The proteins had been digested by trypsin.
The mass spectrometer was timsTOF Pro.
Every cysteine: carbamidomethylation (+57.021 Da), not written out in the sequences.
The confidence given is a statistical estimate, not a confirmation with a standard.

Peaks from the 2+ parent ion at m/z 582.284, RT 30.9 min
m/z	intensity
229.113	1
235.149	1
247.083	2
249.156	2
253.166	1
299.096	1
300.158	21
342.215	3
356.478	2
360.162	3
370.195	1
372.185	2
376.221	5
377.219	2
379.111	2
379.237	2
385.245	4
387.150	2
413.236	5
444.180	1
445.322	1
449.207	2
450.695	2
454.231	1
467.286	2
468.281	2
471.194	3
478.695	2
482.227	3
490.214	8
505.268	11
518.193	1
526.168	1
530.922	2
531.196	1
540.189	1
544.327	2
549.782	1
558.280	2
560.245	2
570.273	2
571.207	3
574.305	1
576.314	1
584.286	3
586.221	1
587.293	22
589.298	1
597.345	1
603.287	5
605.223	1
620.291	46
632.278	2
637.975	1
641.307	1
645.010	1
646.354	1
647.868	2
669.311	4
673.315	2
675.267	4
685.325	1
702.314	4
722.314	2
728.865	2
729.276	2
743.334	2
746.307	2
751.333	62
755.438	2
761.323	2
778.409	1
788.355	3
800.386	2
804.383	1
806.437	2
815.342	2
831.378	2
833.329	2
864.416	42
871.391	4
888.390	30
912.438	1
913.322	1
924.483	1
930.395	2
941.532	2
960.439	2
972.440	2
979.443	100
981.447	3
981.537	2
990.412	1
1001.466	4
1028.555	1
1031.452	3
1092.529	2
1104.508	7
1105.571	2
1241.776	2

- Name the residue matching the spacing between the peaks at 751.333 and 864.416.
  They sit 113.083 apart, and that matches leucine or isoleucine (L/I) (residue mass 113.084).

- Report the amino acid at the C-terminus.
  Lysine (K).

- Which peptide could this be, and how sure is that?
  AIDLMDEAASK, probability 99%

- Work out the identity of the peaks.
  y9 979.443
y7 751.333
y6 620.291
y8 864.416
b3 300.158
y5 505.268
y4 376.221
int DLM 360.162
b7 788.355
y10 1092.529
int DEAA 387.150